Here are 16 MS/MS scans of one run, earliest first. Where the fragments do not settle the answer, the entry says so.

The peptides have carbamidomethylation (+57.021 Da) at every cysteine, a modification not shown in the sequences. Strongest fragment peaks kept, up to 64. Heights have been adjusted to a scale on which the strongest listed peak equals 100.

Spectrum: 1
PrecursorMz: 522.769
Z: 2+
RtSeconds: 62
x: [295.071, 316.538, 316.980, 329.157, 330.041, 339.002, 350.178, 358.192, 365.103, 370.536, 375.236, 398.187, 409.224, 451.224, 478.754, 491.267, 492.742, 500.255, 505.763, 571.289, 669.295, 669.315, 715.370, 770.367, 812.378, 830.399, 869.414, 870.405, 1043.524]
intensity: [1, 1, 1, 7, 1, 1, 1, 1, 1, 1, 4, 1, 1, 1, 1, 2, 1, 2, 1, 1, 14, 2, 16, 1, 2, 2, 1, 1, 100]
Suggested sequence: GRDPQDVTR selected as M+1
How sure: 75%
Next best: -
Assigned peaks: 329.157 -> b3, 358.192 -> y6++, 375.236 -> y3, 669.295 -> b6, 715.370 -> y6, 812.378 -> y7-H2O, 830.399 -> y7, 869.414 -> b8, 1043.524 -> precursor

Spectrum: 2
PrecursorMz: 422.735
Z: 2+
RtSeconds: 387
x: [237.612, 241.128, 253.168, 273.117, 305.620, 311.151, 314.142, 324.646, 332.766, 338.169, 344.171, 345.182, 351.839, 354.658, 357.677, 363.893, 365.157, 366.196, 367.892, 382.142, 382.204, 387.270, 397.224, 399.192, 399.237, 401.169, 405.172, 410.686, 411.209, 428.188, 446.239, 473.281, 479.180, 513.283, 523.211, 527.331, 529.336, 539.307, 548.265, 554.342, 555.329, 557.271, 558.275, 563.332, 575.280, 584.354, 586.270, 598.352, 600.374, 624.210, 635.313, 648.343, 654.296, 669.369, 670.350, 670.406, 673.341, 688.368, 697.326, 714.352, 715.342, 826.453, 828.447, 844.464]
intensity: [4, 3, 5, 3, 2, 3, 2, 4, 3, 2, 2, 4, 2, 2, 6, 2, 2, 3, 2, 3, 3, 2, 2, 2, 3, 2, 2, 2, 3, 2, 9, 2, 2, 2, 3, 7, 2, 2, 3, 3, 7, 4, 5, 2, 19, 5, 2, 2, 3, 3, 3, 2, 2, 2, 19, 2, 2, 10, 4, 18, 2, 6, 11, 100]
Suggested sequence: IREGVDR
How sure: 90%
Next best: -
Assigned peaks: 253.168 -> b2-NH3, 273.117 -> y2-NH3, 366.196 -> y6++, 399.237 -> b3, 401.169 -> internal EGVD, 446.239 -> y4, 527.331 -> a5, 555.329 -> b5, 557.271 -> y5-H2O, 575.280 -> y5, 670.350 -> b6, 714.352 -> y6-NH3, 844.464 -> precursor

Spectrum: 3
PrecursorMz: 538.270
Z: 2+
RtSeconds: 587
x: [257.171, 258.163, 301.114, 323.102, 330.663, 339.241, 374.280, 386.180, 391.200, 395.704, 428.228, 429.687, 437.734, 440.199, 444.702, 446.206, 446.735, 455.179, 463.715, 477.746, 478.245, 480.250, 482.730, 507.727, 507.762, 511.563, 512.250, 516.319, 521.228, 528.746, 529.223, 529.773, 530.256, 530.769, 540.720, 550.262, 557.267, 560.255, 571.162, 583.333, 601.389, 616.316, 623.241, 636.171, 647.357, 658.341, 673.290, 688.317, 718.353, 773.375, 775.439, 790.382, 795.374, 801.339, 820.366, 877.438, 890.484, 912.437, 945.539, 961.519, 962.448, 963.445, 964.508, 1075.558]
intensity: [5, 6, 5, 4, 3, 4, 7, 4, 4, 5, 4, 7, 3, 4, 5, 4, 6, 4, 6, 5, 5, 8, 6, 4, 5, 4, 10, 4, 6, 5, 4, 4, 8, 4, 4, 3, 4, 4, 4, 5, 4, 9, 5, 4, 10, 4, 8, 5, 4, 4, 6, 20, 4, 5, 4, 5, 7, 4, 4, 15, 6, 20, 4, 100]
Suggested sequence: no confident match

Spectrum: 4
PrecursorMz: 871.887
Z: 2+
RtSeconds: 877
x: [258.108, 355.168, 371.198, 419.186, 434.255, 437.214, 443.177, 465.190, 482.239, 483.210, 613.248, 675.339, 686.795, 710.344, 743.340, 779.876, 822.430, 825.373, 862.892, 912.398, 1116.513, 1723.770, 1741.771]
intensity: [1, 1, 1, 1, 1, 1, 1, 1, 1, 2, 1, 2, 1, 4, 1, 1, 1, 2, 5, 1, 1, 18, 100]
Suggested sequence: none found

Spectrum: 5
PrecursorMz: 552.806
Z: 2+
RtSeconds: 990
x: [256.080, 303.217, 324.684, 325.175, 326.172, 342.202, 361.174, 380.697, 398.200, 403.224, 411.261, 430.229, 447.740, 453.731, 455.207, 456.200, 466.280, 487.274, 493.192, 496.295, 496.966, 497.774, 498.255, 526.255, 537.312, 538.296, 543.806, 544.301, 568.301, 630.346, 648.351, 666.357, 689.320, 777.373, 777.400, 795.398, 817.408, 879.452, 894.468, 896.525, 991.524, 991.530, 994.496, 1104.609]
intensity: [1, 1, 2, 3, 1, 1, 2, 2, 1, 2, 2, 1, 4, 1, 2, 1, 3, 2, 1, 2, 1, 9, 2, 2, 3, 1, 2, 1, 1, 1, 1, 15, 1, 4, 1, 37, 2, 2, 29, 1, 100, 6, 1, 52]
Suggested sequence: unidentified

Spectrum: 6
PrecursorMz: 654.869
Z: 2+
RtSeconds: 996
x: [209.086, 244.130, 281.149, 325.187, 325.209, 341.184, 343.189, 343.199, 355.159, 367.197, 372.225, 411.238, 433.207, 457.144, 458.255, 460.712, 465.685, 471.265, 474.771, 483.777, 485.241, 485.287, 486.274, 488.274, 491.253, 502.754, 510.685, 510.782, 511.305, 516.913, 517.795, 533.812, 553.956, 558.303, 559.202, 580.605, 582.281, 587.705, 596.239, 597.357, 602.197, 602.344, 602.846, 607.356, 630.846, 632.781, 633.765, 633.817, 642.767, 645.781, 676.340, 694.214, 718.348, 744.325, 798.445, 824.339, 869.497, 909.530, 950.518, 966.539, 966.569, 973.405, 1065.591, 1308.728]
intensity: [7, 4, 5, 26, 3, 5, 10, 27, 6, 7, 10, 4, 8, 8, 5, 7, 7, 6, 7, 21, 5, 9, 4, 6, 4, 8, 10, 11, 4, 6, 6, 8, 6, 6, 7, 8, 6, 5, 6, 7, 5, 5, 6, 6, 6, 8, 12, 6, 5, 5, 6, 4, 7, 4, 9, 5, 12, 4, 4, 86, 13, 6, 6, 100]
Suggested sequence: not identified

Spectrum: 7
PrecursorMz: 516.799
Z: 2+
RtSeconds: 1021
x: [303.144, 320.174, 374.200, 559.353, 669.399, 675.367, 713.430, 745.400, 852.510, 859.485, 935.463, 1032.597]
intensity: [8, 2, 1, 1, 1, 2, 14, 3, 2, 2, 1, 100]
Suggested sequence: no confident match

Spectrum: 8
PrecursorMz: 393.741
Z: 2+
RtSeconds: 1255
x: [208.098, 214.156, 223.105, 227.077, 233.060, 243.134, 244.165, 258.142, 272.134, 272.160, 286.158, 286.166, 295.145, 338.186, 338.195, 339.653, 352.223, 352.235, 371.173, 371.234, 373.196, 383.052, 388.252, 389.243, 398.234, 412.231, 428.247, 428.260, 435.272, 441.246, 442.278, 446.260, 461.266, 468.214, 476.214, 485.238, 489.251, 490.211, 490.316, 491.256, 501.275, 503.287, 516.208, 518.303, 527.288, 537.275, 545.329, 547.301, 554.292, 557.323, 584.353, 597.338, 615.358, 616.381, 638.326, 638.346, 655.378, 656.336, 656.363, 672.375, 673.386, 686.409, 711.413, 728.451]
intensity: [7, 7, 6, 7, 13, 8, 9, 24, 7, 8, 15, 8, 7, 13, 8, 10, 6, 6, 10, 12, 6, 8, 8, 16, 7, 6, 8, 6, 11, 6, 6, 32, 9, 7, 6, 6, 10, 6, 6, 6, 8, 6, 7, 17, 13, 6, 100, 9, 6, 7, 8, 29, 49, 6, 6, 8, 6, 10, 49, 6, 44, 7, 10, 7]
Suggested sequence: LQVGLEK
How sure: 65%
Next best: -
Assigned peaks: 214.156 -> a2, 258.142 -> y2-H2O, 371.234 -> y3-H2O, 389.243 -> y3, 398.234 -> b4, 428.247 -> y4-H2O, 446.260 -> y4, 545.329 -> y5, 655.378 -> y6-H2O, 656.363 -> y6-NH3, 673.386 -> y6

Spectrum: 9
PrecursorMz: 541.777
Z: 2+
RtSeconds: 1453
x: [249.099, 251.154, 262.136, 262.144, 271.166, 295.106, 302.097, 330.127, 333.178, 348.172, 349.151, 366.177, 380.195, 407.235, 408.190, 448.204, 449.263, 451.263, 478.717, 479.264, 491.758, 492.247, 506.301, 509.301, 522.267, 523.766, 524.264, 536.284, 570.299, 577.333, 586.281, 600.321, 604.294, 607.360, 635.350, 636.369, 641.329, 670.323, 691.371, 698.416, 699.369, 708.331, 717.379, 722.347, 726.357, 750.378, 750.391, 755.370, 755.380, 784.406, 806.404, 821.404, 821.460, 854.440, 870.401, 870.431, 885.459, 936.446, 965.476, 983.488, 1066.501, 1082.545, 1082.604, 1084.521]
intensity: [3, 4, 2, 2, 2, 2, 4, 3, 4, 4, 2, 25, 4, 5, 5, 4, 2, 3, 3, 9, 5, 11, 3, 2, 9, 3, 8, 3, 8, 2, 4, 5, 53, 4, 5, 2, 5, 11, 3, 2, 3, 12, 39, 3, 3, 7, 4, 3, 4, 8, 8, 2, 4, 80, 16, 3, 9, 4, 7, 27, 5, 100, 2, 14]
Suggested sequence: unknown
Several fragments fit a peptide of similar m/z: DVDNAYM[Oxidation]IK (2+), giving 330.127 -> b3, 407.235 -> y3, 570.299 -> y4, 641.329 -> y5, 755.380 -> y6, 870.401 -> y7

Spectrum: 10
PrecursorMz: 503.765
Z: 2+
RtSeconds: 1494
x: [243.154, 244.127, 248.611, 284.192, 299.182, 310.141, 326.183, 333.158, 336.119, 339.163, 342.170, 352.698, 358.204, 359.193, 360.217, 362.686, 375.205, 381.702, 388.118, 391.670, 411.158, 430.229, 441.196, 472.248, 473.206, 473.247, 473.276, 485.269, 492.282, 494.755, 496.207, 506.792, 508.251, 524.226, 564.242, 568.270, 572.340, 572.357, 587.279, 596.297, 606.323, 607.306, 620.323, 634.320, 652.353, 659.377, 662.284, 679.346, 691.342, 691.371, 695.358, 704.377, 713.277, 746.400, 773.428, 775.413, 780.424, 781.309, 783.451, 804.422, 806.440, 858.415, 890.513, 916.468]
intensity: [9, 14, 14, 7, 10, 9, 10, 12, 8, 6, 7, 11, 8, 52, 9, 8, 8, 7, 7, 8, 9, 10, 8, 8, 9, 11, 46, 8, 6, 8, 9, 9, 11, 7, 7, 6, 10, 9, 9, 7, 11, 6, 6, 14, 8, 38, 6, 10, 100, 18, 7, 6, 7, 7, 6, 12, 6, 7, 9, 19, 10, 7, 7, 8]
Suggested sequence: unknown

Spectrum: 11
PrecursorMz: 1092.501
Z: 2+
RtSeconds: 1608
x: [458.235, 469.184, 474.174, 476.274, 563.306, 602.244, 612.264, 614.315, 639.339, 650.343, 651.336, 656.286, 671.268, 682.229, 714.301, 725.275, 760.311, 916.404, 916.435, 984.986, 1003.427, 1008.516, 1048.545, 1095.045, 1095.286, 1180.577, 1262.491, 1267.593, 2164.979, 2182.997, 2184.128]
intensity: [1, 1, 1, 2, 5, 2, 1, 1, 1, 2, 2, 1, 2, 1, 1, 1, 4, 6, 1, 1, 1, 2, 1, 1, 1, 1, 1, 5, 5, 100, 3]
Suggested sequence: unidentified

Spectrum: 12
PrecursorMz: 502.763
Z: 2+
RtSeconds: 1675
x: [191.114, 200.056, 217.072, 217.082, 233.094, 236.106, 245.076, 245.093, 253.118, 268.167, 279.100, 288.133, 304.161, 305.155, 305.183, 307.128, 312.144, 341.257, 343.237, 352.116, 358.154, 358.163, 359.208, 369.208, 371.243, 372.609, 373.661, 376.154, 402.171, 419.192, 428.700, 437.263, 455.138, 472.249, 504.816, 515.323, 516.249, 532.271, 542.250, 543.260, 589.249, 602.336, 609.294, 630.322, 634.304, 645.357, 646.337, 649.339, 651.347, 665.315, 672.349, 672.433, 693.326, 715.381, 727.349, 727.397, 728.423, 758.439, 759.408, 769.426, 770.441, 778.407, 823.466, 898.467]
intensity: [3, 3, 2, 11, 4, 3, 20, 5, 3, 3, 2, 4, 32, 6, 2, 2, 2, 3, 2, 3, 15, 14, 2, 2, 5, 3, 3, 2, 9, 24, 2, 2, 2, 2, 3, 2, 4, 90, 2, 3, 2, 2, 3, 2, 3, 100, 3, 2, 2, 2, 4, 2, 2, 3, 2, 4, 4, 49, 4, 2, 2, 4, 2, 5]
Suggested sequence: no peptide assigned
Several fragments fit a peptide of similar m/z: DELIIDER (2+), giving 245.076 -> b2, 304.161 -> y2, 358.163 -> b3, 419.192 -> y3, 532.271 -> y4, 645.357 -> y5, 758.439 -> y6

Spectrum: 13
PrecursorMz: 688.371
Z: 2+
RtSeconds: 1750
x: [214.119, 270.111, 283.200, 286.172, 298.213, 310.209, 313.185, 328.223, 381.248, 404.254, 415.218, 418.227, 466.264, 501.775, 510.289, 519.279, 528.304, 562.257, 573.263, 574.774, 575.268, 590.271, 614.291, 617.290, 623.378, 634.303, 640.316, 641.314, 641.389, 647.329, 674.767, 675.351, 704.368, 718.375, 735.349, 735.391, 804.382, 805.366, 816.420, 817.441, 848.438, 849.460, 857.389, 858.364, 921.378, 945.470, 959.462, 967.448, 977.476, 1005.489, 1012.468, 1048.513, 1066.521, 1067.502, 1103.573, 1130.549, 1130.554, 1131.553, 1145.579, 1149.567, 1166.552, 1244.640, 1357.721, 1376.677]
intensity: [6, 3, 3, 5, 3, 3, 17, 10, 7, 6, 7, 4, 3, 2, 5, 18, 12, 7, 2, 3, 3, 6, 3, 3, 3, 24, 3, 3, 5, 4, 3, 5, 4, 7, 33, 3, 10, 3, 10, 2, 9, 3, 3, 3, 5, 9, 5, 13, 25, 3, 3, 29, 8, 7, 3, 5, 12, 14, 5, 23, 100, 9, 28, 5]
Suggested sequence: none found

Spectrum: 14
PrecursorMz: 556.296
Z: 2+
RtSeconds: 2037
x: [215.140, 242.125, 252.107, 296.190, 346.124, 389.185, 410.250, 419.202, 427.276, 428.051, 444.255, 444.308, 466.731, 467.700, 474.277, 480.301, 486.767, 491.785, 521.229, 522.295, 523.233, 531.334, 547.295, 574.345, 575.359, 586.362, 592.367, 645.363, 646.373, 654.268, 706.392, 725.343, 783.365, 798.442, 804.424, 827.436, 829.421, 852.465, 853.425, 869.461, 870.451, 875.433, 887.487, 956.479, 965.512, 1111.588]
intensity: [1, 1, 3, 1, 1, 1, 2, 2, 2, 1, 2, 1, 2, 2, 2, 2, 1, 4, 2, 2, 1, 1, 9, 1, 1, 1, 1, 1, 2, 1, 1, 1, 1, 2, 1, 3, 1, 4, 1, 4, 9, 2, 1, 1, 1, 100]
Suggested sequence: EIYDFLRR
How sure: 85%
Next best: -
Assigned peaks: 215.140 -> a2, 296.190 -> y4++, 427.276 -> y3-NH3, 444.308 -> y3, 491.785 -> y7++, 521.229 -> b4, 547.295 -> precursor-H2O++, 574.345 -> y4-NH3, 706.392 -> y5, 869.461 -> y6, 965.512 -> y7-NH3, 1111.588 -> precursor

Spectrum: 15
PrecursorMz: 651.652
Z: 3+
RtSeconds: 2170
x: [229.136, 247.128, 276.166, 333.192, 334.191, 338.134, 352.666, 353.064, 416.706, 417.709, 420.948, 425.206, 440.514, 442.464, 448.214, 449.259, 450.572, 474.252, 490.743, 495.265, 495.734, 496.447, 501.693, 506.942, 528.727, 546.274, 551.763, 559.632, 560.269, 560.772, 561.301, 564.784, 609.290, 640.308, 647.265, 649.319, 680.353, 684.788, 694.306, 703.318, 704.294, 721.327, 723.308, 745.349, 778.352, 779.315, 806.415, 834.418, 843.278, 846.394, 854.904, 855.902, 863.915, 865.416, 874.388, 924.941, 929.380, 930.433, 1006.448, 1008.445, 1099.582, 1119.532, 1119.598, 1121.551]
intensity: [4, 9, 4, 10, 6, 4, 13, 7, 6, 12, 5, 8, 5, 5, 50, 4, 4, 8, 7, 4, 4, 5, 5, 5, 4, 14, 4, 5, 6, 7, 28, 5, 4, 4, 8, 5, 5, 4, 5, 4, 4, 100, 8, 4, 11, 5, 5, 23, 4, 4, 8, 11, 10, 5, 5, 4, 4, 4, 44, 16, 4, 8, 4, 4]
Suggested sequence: unassigned

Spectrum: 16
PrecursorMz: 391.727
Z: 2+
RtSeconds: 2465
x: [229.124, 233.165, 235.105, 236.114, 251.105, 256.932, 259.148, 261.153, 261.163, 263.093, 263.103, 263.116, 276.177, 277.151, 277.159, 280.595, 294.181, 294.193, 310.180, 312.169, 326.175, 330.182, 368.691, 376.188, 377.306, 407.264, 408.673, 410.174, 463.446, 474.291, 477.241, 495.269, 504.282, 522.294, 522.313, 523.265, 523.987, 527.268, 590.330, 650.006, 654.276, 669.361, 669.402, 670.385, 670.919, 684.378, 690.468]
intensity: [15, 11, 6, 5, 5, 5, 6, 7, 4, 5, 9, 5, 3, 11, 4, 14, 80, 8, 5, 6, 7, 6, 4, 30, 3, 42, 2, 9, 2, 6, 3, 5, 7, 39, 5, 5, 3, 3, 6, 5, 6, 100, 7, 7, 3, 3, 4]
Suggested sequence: not identified

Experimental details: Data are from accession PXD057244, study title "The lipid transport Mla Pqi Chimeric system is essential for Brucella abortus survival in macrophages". Sample: Brucella abortus. The study characterises Mpc, a lipid transport complex with homology to the Mla and Pqi systems, in Brucella abortus, looking at its roles in envelope stress tolerance, macrophage survival and outer membrane vesicle lipid composition. This proteomics dataset is a Strep-tag pull-down of MpcA from a strain carrying chromosomal MpcA-StrepTag, used to identify its interaction partners. Conditions of this sample: material: cell lysate; extract: Strep-tag affinity pull-down of MpcA (MagStrep XT beads). Protein digestion was performed with trypsin. Spectra from timsTOF Pro.